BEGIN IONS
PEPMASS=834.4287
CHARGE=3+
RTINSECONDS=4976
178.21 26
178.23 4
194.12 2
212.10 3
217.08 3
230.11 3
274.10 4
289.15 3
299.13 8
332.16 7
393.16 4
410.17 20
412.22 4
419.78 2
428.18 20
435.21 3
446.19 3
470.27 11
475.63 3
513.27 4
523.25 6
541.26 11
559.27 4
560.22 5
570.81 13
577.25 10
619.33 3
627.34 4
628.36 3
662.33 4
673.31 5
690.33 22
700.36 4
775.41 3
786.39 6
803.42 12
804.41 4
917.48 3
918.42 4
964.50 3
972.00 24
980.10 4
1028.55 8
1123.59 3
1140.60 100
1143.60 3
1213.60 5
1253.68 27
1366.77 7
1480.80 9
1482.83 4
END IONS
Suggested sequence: ESGATIPSFMNIIPTK(+114.04)ETPPTR (confidence 0.90)
Modified residues: a diglycine remnant of ubiquitin on K16
Elemental formula: C109H177N29O36S
Monoisotopic mass: 2500.2632 Da
Mass error: +0.4 ppm
Cleavages seen: 10 of 21
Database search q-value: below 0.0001
Source protein: V-type proton ATPase 116 kDa subunit a 2 (ATP6V0A2, Q9Y487)
Location: 348-369
Species: Homo sapiens
What each peak is: y4 (470.27) | y6 (700.36) | y9 (1140.60) | y9++ (570.81) | y10 (1253.68) | y10++ (627.34) | y11 (1366.77) | y12 (1480.80) | y16++ (972.00) | y17++ (1028.55) | b2 (217.08) | b3 (274.10) | b5 (446.19) | b6 (559.27) | y8-H2O++ (513.27) | b5-H2O (428.18) | b6-H2O (541.26) | GAT-H2O internal (212.10) | GAT internal (230.11) | PSF internal (332.16) | FMN internal (393.16) | PSFMN internal (577.25) | PSFMNI internal (690.33)

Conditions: The material is from Homo sapiens. Proteins were cut into peptides with trypsin. Note that the data were acquired on Orbitrap Fusion Lumos with HCD fragmentation.